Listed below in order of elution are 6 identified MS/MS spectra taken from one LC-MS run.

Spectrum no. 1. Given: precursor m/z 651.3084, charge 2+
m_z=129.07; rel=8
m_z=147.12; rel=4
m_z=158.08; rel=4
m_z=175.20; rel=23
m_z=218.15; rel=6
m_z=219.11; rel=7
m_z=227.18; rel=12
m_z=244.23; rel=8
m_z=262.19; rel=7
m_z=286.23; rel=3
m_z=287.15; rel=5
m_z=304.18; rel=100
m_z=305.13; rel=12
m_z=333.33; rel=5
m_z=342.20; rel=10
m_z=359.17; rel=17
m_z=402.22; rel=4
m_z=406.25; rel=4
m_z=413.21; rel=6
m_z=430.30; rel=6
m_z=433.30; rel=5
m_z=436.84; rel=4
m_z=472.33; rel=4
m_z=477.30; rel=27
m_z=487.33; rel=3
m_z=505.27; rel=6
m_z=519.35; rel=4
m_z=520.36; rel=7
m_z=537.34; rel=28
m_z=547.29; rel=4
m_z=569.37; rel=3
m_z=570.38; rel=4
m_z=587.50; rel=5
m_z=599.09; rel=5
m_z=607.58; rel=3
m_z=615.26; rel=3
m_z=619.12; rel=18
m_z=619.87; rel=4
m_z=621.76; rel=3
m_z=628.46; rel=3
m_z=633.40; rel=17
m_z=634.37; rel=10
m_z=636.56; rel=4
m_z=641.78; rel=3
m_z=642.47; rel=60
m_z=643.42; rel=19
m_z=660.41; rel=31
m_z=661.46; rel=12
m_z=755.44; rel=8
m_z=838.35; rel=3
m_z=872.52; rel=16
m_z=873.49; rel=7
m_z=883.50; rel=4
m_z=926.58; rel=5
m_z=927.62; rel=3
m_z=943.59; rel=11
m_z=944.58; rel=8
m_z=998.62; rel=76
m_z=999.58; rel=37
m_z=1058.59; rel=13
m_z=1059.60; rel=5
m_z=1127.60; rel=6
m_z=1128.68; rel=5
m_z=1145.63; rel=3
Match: SRDAPDIQDER
Posterior probability: 0.99
Protein: Hyaluronan/mRNA-binding protein domain-containing protein (TGME49_321680, S8FEP1)
Annotation:
m_z=129.07; rel=8; assignment=unassigned
m_z=147.12; rel=4; assignment=unassigned
m_z=158.08; rel=4; assignment=y1-NH3
m_z=175.20; rel=23; assignment=y1
m_z=218.15; rel=6; assignment=unassigned
m_z=219.11; rel=7; assignment=unassigned
m_z=227.18; rel=12; assignment=b2-NH3
m_z=244.23; rel=8; assignment=b2
m_z=262.19; rel=7; assignment=unassigned
m_z=286.23; rel=3; assignment=y2-H2O
m_z=287.15; rel=5; assignment=y2-NH3
m_z=304.18; rel=100; assignment=y2
m_z=305.13; rel=12; assignment=unassigned
m_z=333.33; rel=5; assignment=unassigned
m_z=342.20; rel=10; assignment=b3-NH3
m_z=359.17; rel=17; assignment=b3
m_z=402.22; rel=4; assignment=unassigned
m_z=406.25; rel=4; assignment=unassigned
m_z=413.21; rel=6; assignment=b4-NH3
m_z=430.30; rel=6; assignment=b4
m_z=433.30; rel=5; assignment=unassigned
m_z=436.84; rel=4; assignment=y7²⁺
m_z=472.33; rel=4; assignment=y8²⁺
m_z=477.30; rel=27; assignment=unassigned
m_z=487.33; rel=3; assignment=unassigned
m_z=505.27; rel=6; assignment=unassigned
m_z=519.35; rel=4; assignment=unassigned
m_z=520.36; rel=7; assignment=unassigned
m_z=537.34; rel=28; assignment=unassigned
m_z=547.29; rel=4; assignment=y4
m_z=569.37; rel=3; assignment=unassigned
m_z=570.38; rel=4; assignment=unassigned
m_z=587.50; rel=5; assignment=unassigned
m_z=599.09; rel=5; assignment=unassigned
m_z=607.58; rel=3; assignment=unassigned
m_z=615.26; rel=3; assignment=unassigned
m_z=619.12; rel=18; assignment=unassigned
m_z=619.87; rel=4; assignment=unassigned
m_z=621.76; rel=3; assignment=unassigned
m_z=628.46; rel=3; assignment=unassigned
m_z=633.40; rel=17; assignment=unassigned
m_z=634.37; rel=10; assignment=unassigned
m_z=636.56; rel=4; assignment=unassigned
m_z=641.78; rel=3; assignment=unassigned
m_z=642.47; rel=60; assignment=precursor-H2O²⁺
m_z=643.42; rel=19; assignment=unassigned
m_z=660.41; rel=31; assignment=y5
m_z=661.46; rel=12; assignment=y5+i
m_z=755.44; rel=8; assignment=b7
m_z=838.35; rel=3; assignment=unassigned
m_z=872.52; rel=16; assignment=y7
m_z=873.49; rel=7; assignment=y7+i
m_z=883.50; rel=4; assignment=b8
m_z=926.58; rel=5; assignment=y8-NH3
m_z=927.62; rel=3; assignment=y8-NH3+i
m_z=943.59; rel=11; assignment=y8
m_z=944.58; rel=8; assignment=y8+i
m_z=998.62; rel=76; assignment=b9
m_z=999.58; rel=37; assignment=b9+i
m_z=1058.59; rel=13; assignment=y9
m_z=1059.60; rel=5; assignment=y9+i
m_z=1127.60; rel=6; assignment=b10
m_z=1128.68; rel=5; assignment=b10+i
m_z=1145.63; rel=3; assignment=unassigned

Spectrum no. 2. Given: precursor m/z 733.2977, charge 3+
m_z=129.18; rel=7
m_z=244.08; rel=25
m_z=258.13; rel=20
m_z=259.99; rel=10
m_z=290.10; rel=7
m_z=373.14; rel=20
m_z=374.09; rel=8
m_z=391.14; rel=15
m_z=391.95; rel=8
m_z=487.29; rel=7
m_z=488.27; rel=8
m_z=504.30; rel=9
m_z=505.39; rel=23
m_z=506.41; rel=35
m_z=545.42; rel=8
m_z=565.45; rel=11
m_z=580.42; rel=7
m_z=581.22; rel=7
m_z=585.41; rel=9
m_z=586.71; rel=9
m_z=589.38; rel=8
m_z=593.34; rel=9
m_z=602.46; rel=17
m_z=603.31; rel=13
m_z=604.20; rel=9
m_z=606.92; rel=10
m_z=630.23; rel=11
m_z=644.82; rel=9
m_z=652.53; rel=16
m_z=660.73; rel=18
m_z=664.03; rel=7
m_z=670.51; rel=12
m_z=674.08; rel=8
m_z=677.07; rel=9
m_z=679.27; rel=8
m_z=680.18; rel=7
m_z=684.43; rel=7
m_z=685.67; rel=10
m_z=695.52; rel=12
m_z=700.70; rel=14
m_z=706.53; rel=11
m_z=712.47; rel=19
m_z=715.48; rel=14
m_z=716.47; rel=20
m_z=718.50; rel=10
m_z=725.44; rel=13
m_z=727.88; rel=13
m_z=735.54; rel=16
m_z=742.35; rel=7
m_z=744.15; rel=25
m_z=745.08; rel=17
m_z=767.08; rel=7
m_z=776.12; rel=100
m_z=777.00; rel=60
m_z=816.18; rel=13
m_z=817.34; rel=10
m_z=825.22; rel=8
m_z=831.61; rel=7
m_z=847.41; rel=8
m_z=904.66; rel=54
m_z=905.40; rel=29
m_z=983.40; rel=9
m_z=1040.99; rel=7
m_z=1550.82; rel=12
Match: ENM(ox)PC(cam)PPC(cam)EHLHEQM(ox)EK
Posterior probability: 0.99
Protein: Transmembrane protein (TGME49_258730, A0A125YGK6)
Annotation:
m_z=129.18; rel=7; assignment=y1-H2O
m_z=244.08; rel=25; assignment=b2
m_z=258.13; rel=20; assignment=y2-H2O
m_z=259.99; rel=10; assignment=unassigned
m_z=290.10; rel=7; assignment=unassigned
m_z=373.14; rel=20; assignment=b3-H2O or b6²⁺
m_z=374.09; rel=8; assignment=unassigned
m_z=391.14; rel=15; assignment=b3
m_z=391.95; rel=8; assignment=unassigned
m_z=487.29; rel=7; assignment=unassigned
m_z=488.27; rel=8; assignment=b4
m_z=504.30; rel=9; assignment=unassigned
m_z=505.39; rel=23; assignment=unassigned
m_z=506.41; rel=35; assignment=unassigned
m_z=545.42; rel=8; assignment=unassigned
m_z=565.45; rel=11; assignment=unassigned
m_z=580.42; rel=7; assignment=unassigned
m_z=581.22; rel=7; assignment=unassigned
m_z=585.41; rel=9; assignment=unassigned
m_z=586.71; rel=9; assignment=unassigned
m_z=589.38; rel=8; assignment=unassigned
m_z=593.34; rel=9; assignment=unassigned
m_z=602.46; rel=17; assignment=unassigned
m_z=603.31; rel=13; assignment=unassigned
m_z=604.20; rel=9; assignment=unassigned
m_z=606.92; rel=10; assignment=unassigned
m_z=630.23; rel=11; assignment=b5-H2O
m_z=644.82; rel=9; assignment=unassigned
m_z=652.53; rel=16; assignment=y15³⁺
m_z=660.73; rel=18; assignment=unassigned
m_z=664.03; rel=7; assignment=unassigned
m_z=670.51; rel=12; assignment=unassigned
m_z=674.08; rel=8; assignment=unassigned
m_z=677.07; rel=9; assignment=unassigned
m_z=679.27; rel=8; assignment=unassigned
m_z=680.18; rel=7; assignment=unassigned
m_z=684.43; rel=7; assignment=unassigned
m_z=685.67; rel=10; assignment=unassigned
m_z=695.52; rel=12; assignment=unassigned
m_z=700.70; rel=14; assignment=unassigned
m_z=706.53; rel=11; assignment=unassigned
m_z=712.47; rel=19; assignment=unassigned
m_z=715.48; rel=14; assignment=unassigned
m_z=716.47; rel=20; assignment=unassigned
m_z=718.50; rel=10; assignment=y11-H2O²⁺
m_z=725.44; rel=13; assignment=unassigned
m_z=727.88; rel=13; assignment=unassigned
m_z=735.54; rel=16; assignment=unassigned
m_z=742.35; rel=7; assignment=unassigned
m_z=744.15; rel=25; assignment=unassigned
m_z=745.08; rel=17; assignment=unassigned
m_z=767.08; rel=7; assignment=y12-H2O²⁺
m_z=776.12; rel=100; assignment=y12²⁺
m_z=777.00; rel=60; assignment=unassigned
m_z=816.18; rel=13; assignment=unassigned
m_z=817.34; rel=10; assignment=unassigned
m_z=825.22; rel=8; assignment=b7-NH3
m_z=831.61; rel=7; assignment=unassigned
m_z=847.41; rel=8; assignment=unassigned
m_z=904.66; rel=54; assignment=y14²⁺
m_z=905.40; rel=29; assignment=unassigned
m_z=983.40; rel=9; assignment=unassigned
m_z=1040.99; rel=7; assignment=unassigned
m_z=1550.82; rel=12; assignment=y12

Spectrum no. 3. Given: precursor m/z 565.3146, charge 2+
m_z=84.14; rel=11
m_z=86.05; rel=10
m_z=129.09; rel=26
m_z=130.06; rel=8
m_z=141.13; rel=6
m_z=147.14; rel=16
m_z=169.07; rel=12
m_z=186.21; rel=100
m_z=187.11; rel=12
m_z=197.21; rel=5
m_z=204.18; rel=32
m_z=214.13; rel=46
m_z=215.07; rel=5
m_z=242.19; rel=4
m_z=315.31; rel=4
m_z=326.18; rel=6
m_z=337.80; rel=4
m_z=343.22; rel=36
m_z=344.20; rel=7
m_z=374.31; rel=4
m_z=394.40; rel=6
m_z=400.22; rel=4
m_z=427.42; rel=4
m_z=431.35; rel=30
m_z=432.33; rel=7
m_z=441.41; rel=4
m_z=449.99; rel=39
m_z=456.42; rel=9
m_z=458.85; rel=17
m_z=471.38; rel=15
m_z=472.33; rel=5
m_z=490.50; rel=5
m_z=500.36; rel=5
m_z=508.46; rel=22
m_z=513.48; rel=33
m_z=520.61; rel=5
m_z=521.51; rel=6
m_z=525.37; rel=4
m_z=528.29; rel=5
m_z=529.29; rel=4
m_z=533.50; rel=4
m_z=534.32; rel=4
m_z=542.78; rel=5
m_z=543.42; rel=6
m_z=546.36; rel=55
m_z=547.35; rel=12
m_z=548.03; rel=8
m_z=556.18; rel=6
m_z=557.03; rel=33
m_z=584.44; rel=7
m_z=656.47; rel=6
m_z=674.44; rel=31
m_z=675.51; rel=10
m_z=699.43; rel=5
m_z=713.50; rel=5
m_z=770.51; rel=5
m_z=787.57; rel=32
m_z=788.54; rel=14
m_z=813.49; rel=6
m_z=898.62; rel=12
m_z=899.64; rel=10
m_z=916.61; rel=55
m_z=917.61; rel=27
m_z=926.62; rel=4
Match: NVELKDGGIGK
Posterior probability: 0.99
Protein: Alkyl hydroperoxide reductase/ Thiol specific antioxidant/ Mal allergen, putative (TGME49_217890, A0A125YNG8)
Annotation:
m_z=84.14; rel=11; assignment=unassigned
m_z=86.05; rel=10; assignment=Imm-L/I
m_z=129.09; rel=26; assignment=y1-H2O
m_z=130.06; rel=8; assignment=unassigned
m_z=141.13; rel=6; assignment=unassigned
m_z=147.14; rel=16; assignment=y1
m_z=169.07; rel=12; assignment=unassigned
m_z=186.21; rel=100; assignment=a2
m_z=187.11; rel=12; assignment=unassigned
m_z=197.21; rel=5; assignment=b2-NH3
m_z=204.18; rel=32; assignment=y2
m_z=214.13; rel=46; assignment=b2
m_z=215.07; rel=5; assignment=unassigned
m_z=242.19; rel=4; assignment=unassigned
m_z=315.31; rel=4; assignment=a3
m_z=326.18; rel=6; assignment=b3-NH3
m_z=337.80; rel=4; assignment=y7²⁺
m_z=343.22; rel=36; assignment=b3
m_z=344.20; rel=7; assignment=unassigned
m_z=374.31; rel=4; assignment=y4
m_z=394.40; rel=6; assignment=y8²⁺
m_z=400.22; rel=4; assignment=unassigned
m_z=427.42; rel=4; assignment=unassigned
m_z=431.35; rel=30; assignment=y5
m_z=432.33; rel=7; assignment=y5+i
m_z=441.41; rel=4; assignment=unassigned
m_z=449.99; rel=39; assignment=y9-H2O²⁺
m_z=456.42; rel=9; assignment=b4
m_z=458.85; rel=17; assignment=y9²⁺
m_z=471.38; rel=15; assignment=unassigned
m_z=472.33; rel=5; assignment=unassigned
m_z=490.50; rel=5; assignment=unassigned
m_z=500.36; rel=5; assignment=unassigned
m_z=508.46; rel=22; assignment=y10²⁺
m_z=513.48; rel=33; assignment=unassigned
m_z=520.61; rel=5; assignment=unassigned
m_z=521.51; rel=6; assignment=unassigned
m_z=525.37; rel=4; assignment=unassigned
m_z=528.29; rel=5; assignment=y6-H2O
m_z=529.29; rel=4; assignment=unassigned
m_z=533.50; rel=4; assignment=unassigned
m_z=534.32; rel=4; assignment=unassigned
m_z=542.78; rel=5; assignment=unassigned
m_z=543.42; rel=6; assignment=unassigned
m_z=546.36; rel=55; assignment=y6
m_z=547.35; rel=12; assignment=y6+i
m_z=548.03; rel=8; assignment=unassigned
m_z=556.18; rel=6; assignment=unassigned
m_z=557.03; rel=33; assignment=unassigned
m_z=584.44; rel=7; assignment=b5
m_z=656.47; rel=6; assignment=y7-H2O
m_z=674.44; rel=31; assignment=y7
m_z=675.51; rel=10; assignment=y7+i
m_z=699.43; rel=5; assignment=b6
m_z=713.50; rel=5; assignment=unassigned
m_z=770.51; rel=5; assignment=y8-NH3
m_z=787.57; rel=32; assignment=y8
m_z=788.54; rel=14; assignment=y8+i
m_z=813.49; rel=6; assignment=b8
m_z=898.62; rel=12; assignment=y9-H2O or a9
m_z=899.64; rel=10; assignment=unassigned
m_z=916.61; rel=55; assignment=y9
m_z=917.61; rel=27; assignment=y9+i
m_z=926.62; rel=4; assignment=b9

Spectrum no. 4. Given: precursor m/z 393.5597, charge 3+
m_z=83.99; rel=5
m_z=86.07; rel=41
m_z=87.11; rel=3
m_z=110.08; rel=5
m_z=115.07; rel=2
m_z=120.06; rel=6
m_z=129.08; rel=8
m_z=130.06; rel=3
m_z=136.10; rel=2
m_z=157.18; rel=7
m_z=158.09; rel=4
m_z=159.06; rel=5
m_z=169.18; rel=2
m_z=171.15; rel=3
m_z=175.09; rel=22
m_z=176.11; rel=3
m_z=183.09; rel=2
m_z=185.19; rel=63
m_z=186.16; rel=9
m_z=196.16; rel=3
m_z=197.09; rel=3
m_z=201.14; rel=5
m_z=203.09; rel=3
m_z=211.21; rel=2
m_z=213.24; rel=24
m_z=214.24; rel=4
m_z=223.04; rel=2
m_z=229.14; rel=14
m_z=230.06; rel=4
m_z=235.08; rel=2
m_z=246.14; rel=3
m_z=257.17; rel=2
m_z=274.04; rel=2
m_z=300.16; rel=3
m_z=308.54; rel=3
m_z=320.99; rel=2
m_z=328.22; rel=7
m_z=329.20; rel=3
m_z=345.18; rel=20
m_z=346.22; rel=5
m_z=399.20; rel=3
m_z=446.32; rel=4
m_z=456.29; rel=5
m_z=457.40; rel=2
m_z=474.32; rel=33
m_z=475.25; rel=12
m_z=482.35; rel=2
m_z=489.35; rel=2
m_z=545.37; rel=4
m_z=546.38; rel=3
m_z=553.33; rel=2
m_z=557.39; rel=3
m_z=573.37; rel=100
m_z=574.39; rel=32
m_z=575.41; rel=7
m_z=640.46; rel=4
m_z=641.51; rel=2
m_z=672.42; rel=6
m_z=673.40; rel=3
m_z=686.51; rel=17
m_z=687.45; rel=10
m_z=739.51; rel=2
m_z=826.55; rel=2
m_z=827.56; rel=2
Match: GVVPSVSAHAVR
Posterior probability: 0.90
Protein: Uncharacterized protein (TGME49_207370, S8GKV7)
Annotation:
m_z=83.99; rel=5; assignment=unassigned
m_z=86.07; rel=41; assignment=unassigned
m_z=87.11; rel=3; assignment=unassigned
m_z=110.08; rel=5; assignment=Imm-H
m_z=115.07; rel=2; assignment=unassigned
m_z=120.06; rel=6; assignment=unassigned
m_z=129.08; rel=8; assignment=unassigned
m_z=130.06; rel=3; assignment=unassigned
m_z=136.10; rel=2; assignment=unassigned
m_z=157.18; rel=7; assignment=unassigned
m_z=158.09; rel=4; assignment=unassigned
m_z=159.06; rel=5; assignment=unassigned
m_z=169.18; rel=2; assignment=unassigned
m_z=171.15; rel=3; assignment=unassigned
m_z=175.09; rel=22; assignment=y1
m_z=176.11; rel=3; assignment=unassigned
m_z=183.09; rel=2; assignment=unassigned
m_z=185.19; rel=63; assignment=unassigned
m_z=186.16; rel=9; assignment=unassigned
m_z=196.16; rel=3; assignment=unassigned
m_z=197.09; rel=3; assignment=unassigned
m_z=201.14; rel=5; assignment=unassigned
m_z=203.09; rel=3; assignment=unassigned
m_z=211.21; rel=2; assignment=unassigned
m_z=213.24; rel=24; assignment=unassigned
m_z=214.24; rel=4; assignment=unassigned
m_z=223.04; rel=2; assignment=unassigned
m_z=229.14; rel=14; assignment=unassigned
m_z=230.06; rel=4; assignment=unassigned
m_z=235.08; rel=2; assignment=unassigned
m_z=246.14; rel=3; assignment=unassigned
m_z=257.17; rel=2; assignment=unassigned
m_z=274.04; rel=2; assignment=y2
m_z=300.16; rel=3; assignment=unassigned
m_z=308.54; rel=3; assignment=unassigned
m_z=320.99; rel=2; assignment=unassigned
m_z=328.22; rel=7; assignment=unassigned
m_z=329.20; rel=3; assignment=unassigned
m_z=345.18; rel=20; assignment=y3
m_z=346.22; rel=5; assignment=unassigned
m_z=399.20; rel=3; assignment=unassigned
m_z=446.32; rel=4; assignment=unassigned
m_z=456.29; rel=5; assignment=unassigned
m_z=457.40; rel=2; assignment=unassigned
m_z=474.32; rel=33; assignment=unassigned
m_z=475.25; rel=12; assignment=unassigned
m_z=482.35; rel=2; assignment=y4
m_z=489.35; rel=2; assignment=unassigned
m_z=545.37; rel=4; assignment=unassigned
m_z=546.38; rel=3; assignment=unassigned
m_z=553.33; rel=2; assignment=y5
m_z=557.39; rel=3; assignment=unassigned
m_z=573.37; rel=100; assignment=unassigned
m_z=574.39; rel=32; assignment=unassigned
m_z=575.41; rel=7; assignment=unassigned
m_z=640.46; rel=4; assignment=y6
m_z=641.51; rel=2; assignment=y6+i
m_z=672.42; rel=6; assignment=unassigned
m_z=673.40; rel=3; assignment=unassigned
m_z=686.51; rel=17; assignment=unassigned
m_z=687.45; rel=10; assignment=unassigned
m_z=739.51; rel=2; assignment=y7
m_z=826.55; rel=2; assignment=y8
m_z=827.56; rel=2; assignment=unassigned

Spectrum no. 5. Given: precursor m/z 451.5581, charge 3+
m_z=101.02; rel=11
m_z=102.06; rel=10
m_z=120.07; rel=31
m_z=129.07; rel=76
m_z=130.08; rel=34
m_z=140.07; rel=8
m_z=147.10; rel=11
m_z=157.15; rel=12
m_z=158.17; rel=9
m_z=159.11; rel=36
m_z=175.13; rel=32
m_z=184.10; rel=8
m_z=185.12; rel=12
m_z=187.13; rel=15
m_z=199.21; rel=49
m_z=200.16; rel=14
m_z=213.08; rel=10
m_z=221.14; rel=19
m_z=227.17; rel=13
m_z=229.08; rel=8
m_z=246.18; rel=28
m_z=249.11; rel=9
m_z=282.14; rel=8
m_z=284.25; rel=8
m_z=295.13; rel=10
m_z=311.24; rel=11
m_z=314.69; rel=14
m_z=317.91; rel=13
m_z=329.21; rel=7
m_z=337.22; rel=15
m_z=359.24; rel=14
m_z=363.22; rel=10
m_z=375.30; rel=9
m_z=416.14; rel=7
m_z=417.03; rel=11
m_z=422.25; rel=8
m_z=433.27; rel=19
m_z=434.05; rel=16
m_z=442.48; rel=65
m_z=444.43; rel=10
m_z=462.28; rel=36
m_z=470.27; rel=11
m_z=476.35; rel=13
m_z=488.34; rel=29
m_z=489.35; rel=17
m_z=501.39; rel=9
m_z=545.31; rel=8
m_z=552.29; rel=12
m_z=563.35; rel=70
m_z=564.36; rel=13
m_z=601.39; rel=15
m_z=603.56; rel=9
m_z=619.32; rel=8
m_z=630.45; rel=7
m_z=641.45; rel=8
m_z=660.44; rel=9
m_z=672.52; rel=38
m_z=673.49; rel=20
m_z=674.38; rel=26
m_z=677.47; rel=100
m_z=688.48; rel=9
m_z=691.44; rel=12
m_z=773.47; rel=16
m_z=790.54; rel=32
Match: AKEFWQTSEAR
Posterior probability: 0.99
Protein: Uncharacterized protein (TGME49_209890, A0A125YZQ5)
Annotation:
m_z=101.02; rel=11; assignment=unassigned
m_z=102.06; rel=10; assignment=unassigned
m_z=120.07; rel=31; assignment=Imm-F
m_z=129.07; rel=76; assignment=unassigned
m_z=130.08; rel=34; assignment=unassigned
m_z=140.07; rel=8; assignment=unassigned
m_z=147.10; rel=11; assignment=unassigned
m_z=157.15; rel=12; assignment=y1-H2O
m_z=158.17; rel=9; assignment=unassigned
m_z=159.11; rel=36; assignment=Imm-W
m_z=175.13; rel=32; assignment=y1
m_z=184.10; rel=8; assignment=unassigned
m_z=185.12; rel=12; assignment=unassigned
m_z=187.13; rel=15; assignment=unassigned
m_z=199.21; rel=49; assignment=unassigned
m_z=200.16; rel=14; assignment=unassigned
m_z=213.08; rel=10; assignment=unassigned
m_z=221.14; rel=19; assignment=unassigned
m_z=227.17; rel=13; assignment=unassigned
m_z=229.08; rel=8; assignment=y2-NH3
m_z=246.18; rel=28; assignment=y2
m_z=249.11; rel=9; assignment=unassigned
m_z=282.14; rel=8; assignment=y5²⁺
m_z=284.25; rel=8; assignment=unassigned
m_z=295.13; rel=10; assignment=unassigned
m_z=311.24; rel=11; assignment=b3-H2O
m_z=314.69; rel=14; assignment=unassigned
m_z=317.91; rel=13; assignment=unassigned
m_z=329.21; rel=7; assignment=b3
m_z=337.22; rel=15; assignment=unassigned
m_z=359.24; rel=14; assignment=unassigned
m_z=363.22; rel=10; assignment=unassigned
m_z=375.30; rel=9; assignment=y3
m_z=416.14; rel=7; assignment=unassigned
m_z=417.03; rel=11; assignment=unassigned
m_z=422.25; rel=8; assignment=unassigned
m_z=433.27; rel=19; assignment=unassigned
m_z=434.05; rel=16; assignment=unassigned
m_z=442.48; rel=65; assignment=unassigned
m_z=444.43; rel=10; assignment=unassigned
m_z=462.28; rel=36; assignment=y4
m_z=470.27; rel=11; assignment=unassigned
m_z=476.35; rel=13; assignment=b4
m_z=488.34; rel=29; assignment=unassigned
m_z=489.35; rel=17; assignment=unassigned
m_z=501.39; rel=9; assignment=unassigned
m_z=545.31; rel=8; assignment=unassigned
m_z=552.29; rel=12; assignment=unassigned
m_z=563.35; rel=70; assignment=y5
m_z=564.36; rel=13; assignment=y5+i
m_z=601.39; rel=15; assignment=unassigned
m_z=603.56; rel=9; assignment=unassigned
m_z=619.32; rel=8; assignment=unassigned
m_z=630.45; rel=7; assignment=unassigned
m_z=641.45; rel=8; assignment=y10²⁺
m_z=660.44; rel=9; assignment=unassigned
m_z=672.52; rel=38; assignment=unassigned
m_z=673.49; rel=20; assignment=unassigned
m_z=674.38; rel=26; assignment=y6-NH3
m_z=677.47; rel=100; assignment=unassigned
m_z=688.48; rel=9; assignment=unassigned
m_z=691.44; rel=12; assignment=y6
m_z=773.47; rel=16; assignment=unassigned
m_z=790.54; rel=32; assignment=b6

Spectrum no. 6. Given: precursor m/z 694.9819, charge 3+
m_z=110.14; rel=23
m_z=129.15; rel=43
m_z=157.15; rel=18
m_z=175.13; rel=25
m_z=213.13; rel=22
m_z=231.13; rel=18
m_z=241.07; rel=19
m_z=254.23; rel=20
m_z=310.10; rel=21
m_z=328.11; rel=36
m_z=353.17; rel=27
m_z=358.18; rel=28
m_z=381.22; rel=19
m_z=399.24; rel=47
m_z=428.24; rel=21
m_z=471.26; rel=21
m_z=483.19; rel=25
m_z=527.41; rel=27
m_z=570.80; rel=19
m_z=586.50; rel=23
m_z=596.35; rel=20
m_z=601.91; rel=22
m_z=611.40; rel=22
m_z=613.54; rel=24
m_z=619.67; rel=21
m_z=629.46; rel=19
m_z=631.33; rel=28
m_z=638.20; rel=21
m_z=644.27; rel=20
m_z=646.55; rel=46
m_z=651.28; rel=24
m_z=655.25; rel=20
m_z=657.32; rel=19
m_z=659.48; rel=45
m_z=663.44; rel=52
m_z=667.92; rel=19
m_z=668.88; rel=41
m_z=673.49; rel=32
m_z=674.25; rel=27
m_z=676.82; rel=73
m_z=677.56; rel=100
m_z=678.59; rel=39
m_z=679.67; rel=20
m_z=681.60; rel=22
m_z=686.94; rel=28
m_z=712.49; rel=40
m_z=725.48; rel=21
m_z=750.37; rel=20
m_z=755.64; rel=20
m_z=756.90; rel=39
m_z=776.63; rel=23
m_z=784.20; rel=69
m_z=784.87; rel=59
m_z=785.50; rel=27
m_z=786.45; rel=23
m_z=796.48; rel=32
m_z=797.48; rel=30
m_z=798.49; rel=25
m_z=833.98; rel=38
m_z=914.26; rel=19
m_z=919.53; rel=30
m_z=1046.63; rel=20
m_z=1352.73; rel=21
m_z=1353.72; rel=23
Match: EESAVGSAPDSQEAELGNHR
Posterior probability: 0.99
Protein: Cyclic nucleotide-binding domain-containing protein (TGME49_295850, A0A125YQM1)
Annotation:
m_z=110.14; rel=23; assignment=Imm-H
m_z=129.15; rel=43; assignment=unassigned
m_z=157.15; rel=18; assignment=unassigned
m_z=175.13; rel=25; assignment=y1
m_z=213.13; rel=22; assignment=unassigned
m_z=231.13; rel=18; assignment=a2
m_z=241.07; rel=19; assignment=b2-H2O
m_z=254.23; rel=20; assignment=unassigned
m_z=310.10; rel=21; assignment=unassigned
m_z=328.11; rel=36; assignment=b3-H2O
m_z=353.17; rel=27; assignment=unassigned
m_z=358.18; rel=28; assignment=unassigned
m_z=381.22; rel=19; assignment=y10³⁺
m_z=399.24; rel=47; assignment=unassigned
m_z=428.24; rel=21; assignment=unassigned
m_z=471.26; rel=21; assignment=unassigned
m_z=483.19; rel=25; assignment=y4
m_z=527.41; rel=27; assignment=y9²⁺
m_z=570.80; rel=19; assignment=y10²⁺ or b12-H2O²⁺
m_z=586.50; rel=23; assignment=unassigned
m_z=596.35; rel=20; assignment=y5
m_z=601.91; rel=22; assignment=unassigned
m_z=611.40; rel=22; assignment=unassigned
m_z=613.54; rel=24; assignment=unassigned
m_z=619.67; rel=21; assignment=unassigned
m_z=629.46; rel=19; assignment=unassigned
m_z=631.33; rel=28; assignment=unassigned
m_z=638.20; rel=21; assignment=unassigned
m_z=644.27; rel=20; assignment=b13²⁺
m_z=646.55; rel=46; assignment=unassigned
m_z=651.28; rel=24; assignment=unassigned
m_z=655.25; rel=20; assignment=unassigned
m_z=657.32; rel=19; assignment=unassigned
m_z=659.48; rel=45; assignment=unassigned
m_z=663.44; rel=52; assignment=unassigned
m_z=667.92; rel=19; assignment=y12-H2O²⁺
m_z=668.88; rel=41; assignment=unassigned
m_z=673.49; rel=32; assignment=unassigned
m_z=674.25; rel=27; assignment=unassigned
m_z=676.82; rel=73; assignment=y12²⁺
m_z=677.56; rel=100; assignment=unassigned
m_z=678.59; rel=39; assignment=unassigned
m_z=679.67; rel=20; assignment=unassigned
m_z=681.60; rel=22; assignment=unassigned
m_z=686.94; rel=28; assignment=unassigned
m_z=712.49; rel=40; assignment=y13²⁺
m_z=725.48; rel=21; assignment=y6
m_z=750.37; rel=20; assignment=unassigned
m_z=755.64; rel=20; assignment=unassigned
m_z=756.90; rel=39; assignment=unassigned
m_z=776.63; rel=23; assignment=unassigned
m_z=784.20; rel=69; assignment=y15²⁺
m_z=784.87; rel=59; assignment=unassigned
m_z=785.50; rel=27; assignment=unassigned
m_z=786.45; rel=23; assignment=unassigned
m_z=796.48; rel=32; assignment=y7
m_z=797.48; rel=30; assignment=unassigned
m_z=798.49; rel=25; assignment=unassigned
m_z=833.98; rel=38; assignment=y16²⁺
m_z=914.26; rel=19; assignment=unassigned
m_z=919.53; rel=30; assignment=unassigned
m_z=1046.63; rel=20; assignment=unassigned
m_z=1352.73; rel=21; assignment=y12
m_z=1353.72; rel=23; assignment=y12+i

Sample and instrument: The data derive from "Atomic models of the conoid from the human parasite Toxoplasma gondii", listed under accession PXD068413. Species sampled: Toxoplasma gondii. Proteins were cut into peptides with trypsin. Mass spectrometer: Orbitrap Eclipse. Fragment m/z values are accurate only to about 0.5.